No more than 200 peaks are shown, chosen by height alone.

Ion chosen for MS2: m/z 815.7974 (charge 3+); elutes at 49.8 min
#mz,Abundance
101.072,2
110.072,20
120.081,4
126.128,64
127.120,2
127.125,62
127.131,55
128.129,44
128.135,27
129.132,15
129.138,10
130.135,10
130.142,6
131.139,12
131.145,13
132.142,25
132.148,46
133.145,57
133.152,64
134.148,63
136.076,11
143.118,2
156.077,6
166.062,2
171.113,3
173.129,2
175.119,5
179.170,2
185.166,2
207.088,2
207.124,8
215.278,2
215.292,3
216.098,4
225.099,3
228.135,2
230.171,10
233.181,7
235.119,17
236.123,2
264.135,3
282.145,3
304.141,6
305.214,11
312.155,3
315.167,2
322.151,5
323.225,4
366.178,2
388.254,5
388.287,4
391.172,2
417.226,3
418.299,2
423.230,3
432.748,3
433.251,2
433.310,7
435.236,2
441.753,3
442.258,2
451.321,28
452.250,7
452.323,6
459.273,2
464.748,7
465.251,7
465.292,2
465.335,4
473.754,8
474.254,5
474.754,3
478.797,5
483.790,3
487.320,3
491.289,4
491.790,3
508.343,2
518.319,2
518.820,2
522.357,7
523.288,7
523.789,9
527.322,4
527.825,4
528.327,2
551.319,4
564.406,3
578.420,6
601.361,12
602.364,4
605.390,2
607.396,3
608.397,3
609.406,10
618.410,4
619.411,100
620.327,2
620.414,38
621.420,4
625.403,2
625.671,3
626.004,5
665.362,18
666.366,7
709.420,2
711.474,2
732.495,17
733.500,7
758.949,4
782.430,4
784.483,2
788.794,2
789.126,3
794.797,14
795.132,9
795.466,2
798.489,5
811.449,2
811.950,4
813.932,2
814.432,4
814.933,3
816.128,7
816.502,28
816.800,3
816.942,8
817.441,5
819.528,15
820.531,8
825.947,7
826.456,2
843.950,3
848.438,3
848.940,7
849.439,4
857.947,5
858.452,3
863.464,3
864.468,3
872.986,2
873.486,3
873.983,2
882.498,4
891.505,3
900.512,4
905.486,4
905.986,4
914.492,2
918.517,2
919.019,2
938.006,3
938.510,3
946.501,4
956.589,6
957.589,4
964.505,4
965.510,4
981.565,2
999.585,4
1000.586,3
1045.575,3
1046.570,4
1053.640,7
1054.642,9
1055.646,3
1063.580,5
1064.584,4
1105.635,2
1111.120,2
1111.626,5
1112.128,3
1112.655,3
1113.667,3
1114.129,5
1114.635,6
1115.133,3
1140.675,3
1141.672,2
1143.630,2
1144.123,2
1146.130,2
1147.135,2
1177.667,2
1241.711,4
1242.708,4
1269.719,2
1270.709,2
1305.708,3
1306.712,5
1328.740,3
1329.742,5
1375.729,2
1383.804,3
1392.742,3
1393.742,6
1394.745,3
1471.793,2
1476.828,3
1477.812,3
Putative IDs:
1. (tmtpro)-M(ox)VNPTTVLESPHSLPAK(tmtpro): 0.99
Modifications: a TMTpro tag on the N-terminus, oxidation on M1 and a TMTpro tag on K17 | Molecular formula: C96[13C]14H183N23[15N]4O32S | Matched intensity: 70% | Bonds covered: 15 of 16 | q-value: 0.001 | Neutral mass: 2444.370 Da
Fragment annotation: H immonium = 110.072 | reporter ion = 126.128 | reporter ion = 127.120 | reporter ion = 127.125 | reporter ion = 127.131 | reporter ion = 128.129 | reporter ion = 128.135 | reporter ion = 129.132 | reporter ion = 129.138 | reporter ion = 130.135 | reporter ion = 130.142 | reporter ion = 131.139 | reporter ion = 131.145 | reporter ion = 132.142 | reporter ion = 132.148 | reporter ion = 133.145 | reporter ion = 133.152 | reporter ion = 134.148 | int(HS-H2O) = 207.088 | int(PH-CO) = 207.124 | int(HS) = 225.099 | int(PH) = 235.119 | int(PH) M+1 = 236.123 | int(SPH-H2O) = 304.141 | whole tag = 305.214 | int(SPH) = 322.151 | y1-H2O = 433.310 | int(PHSL) = 435.236 | y1 = 451.321 | b1 = 452.250 | y1 M+1 = 452.323 | y6++ = 478.797 | b2-CH4SO = 487.320 | y7-H2O++ = 518.319 | y7-H2O++ M+1 = 518.820 | y2 = 522.357 | y7++ = 527.322 | y7++ M+1 = 527.825 | y7++ M+2 = 528.327 | b2 = 551.319 | b3-CH4SO = 601.361 | b3-CH4SO M+1 = 602.364 | y3 = 619.411 | y3 M+1 = 620.414 | y3 M+2 = 621.420 | b3 = 665.362 | b3 M+1 = 666.366 | y4 = 732.495 | y4 M+1 = 733.500 | b12++ = 813.932 | b12++ M+1 = 814.432 | b12++ M+2 = 814.933 | y5 = 819.528 | y5 M+1 = 820.531 | b13-H2O++ = 848.438 | b13-NH3++ = 848.940 | b13-NH3++ M+1 = 849.439 | b5 = 863.464 | b5 M+1 = 864.468 | y14-NH3++ = 882.498 | b6-CH4SO = 900.512 | b6-H2O = 946.501 | y6 = 956.589 | y6 M+1 = 957.589 | b6 = 964.505 | b6 M+1 = 965.510 | b7-CH4SO = 999.585 | b7-CH4SO M+1 = 1000.586 | b7-H2O = 1045.575 | y7 = 1053.640 | y7 M+1 = 1054.642 | y7 M+2 = 1055.646 | b7 = 1063.580 | b7 M+1 = 1064.584 | y8 = 1140.675 | y8 M+1 = 1141.672 | b9-CH4SO = 1241.711 | b9-CH4SO M+1 = 1242.708 | y9 = 1269.719 | b9 = 1305.708 | b10-CH4SO = 1328.740 | b10 = 1392.742 | b11-H2O = 1471.793

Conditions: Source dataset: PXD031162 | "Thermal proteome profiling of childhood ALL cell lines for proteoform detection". Organism(s): Homo sapiens. Thermal proteome profiling of 20 childhood B cell precursor acute lymphoblastic leukemia cell lines was used to detect functional proteoform groups from peptide melting curves and to link proteoform thermal stability to drug sensitivity. Each TMTpro 16-plex set combines eight heating temperatures (41–63 °C) of two cell lines and was deeply fractionated by HiRIEF before LC-MS/MS. The proteins underwent trypsin digestion. Spectra were recorded on Q Exactive HF using HCD fragmentation.